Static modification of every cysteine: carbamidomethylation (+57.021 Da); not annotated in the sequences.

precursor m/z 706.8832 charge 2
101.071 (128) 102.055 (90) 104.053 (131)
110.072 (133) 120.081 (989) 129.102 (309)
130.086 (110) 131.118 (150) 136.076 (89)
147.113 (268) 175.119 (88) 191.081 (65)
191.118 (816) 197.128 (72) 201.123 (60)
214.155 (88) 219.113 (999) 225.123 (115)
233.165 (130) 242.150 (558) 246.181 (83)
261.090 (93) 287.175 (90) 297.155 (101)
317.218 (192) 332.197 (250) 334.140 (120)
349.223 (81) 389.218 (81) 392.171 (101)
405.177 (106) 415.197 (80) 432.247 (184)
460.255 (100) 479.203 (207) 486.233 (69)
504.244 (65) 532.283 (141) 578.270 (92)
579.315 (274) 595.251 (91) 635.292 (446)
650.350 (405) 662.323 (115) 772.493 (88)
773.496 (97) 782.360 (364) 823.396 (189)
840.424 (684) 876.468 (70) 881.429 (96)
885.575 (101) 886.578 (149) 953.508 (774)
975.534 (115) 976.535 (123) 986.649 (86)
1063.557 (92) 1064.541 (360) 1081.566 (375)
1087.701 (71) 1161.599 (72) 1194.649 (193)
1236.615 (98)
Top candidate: AFIQLW[Trp->Kynurenin]AFDAVK (highly likely, 90%)
Chemical formula: C69H101N15O17; Monoisotopic mass: 1411.7500 Da; Mass error: +1.3 ppm; Intensity explained: 67%; Protein match: Protein AMBP (AMBP, P02760); Location: 298-309; Species: Homo sapiens
Peak annotations: b2 at 219.113, imm. F at 120.081, a2 at 191.118, y8 at 953.508, y7 at 840.424, int IQ at 242.150, y6 at 650.350, y9 at 1081.566, y9-NH3 at 1064.541, y1-H2O at 129.102, y5 at 579.315, y1 at 147.113, b3 at 332.197, y10 at 1194.649, y3 at 317.218, y7-NH3 at 823.396, y4 at 432.247, y9-H2O^2 at 532.283, imm. Q at 101.071, int AFD at 334.140, y1-NH3 at 130.086, int AFDA at 405.177, b4 at 460.255, y9-H2O at 1063.557, int IQ-CO at 214.155, y2 at 246.181, int FIQ at 389.218

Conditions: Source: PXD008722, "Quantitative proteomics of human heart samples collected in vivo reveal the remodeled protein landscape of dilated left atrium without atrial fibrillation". Sampled organism(s): Homo sapiens. Conditions of this sample: material: right atrium biopsy; clinical group: mitral valve regurgitation; fraction: 6. The sample was digested using trypsin. How were the spectra acquired? On Q Exactive, using HCD.